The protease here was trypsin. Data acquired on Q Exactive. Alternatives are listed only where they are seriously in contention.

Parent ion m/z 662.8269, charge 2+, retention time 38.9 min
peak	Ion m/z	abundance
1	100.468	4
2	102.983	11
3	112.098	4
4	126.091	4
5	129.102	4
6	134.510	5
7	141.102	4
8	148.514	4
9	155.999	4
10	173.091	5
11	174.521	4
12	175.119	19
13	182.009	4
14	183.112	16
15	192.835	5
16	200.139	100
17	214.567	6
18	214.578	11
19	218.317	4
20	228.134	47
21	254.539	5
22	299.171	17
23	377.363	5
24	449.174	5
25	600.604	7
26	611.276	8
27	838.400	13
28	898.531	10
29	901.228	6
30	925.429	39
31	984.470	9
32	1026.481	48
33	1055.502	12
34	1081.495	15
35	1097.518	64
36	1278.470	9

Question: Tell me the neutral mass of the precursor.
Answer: The value is 1323.639 Da, the product of (m/z − 1.00728) and 2.

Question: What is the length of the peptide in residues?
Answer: 12 residues long.

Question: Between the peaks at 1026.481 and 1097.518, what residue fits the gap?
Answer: gap=71.037; residue=alanine (A); residue mass=71.037

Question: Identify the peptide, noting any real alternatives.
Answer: NIATSGK(ac)FSSDR (99%)

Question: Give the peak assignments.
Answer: a2 at 200.139 | y10 at 1097.518 | y9 at 1026.481 | b2 at 228.134 | y8 at 925.429 | y1 at 175.119 | b3 at 299.171 | y7 at 838.400 | y5 at 611.276 | AT internal at 173.091 | immonium K(ac)-NH3 at 126.091

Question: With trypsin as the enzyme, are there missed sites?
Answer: Missed sites: 0.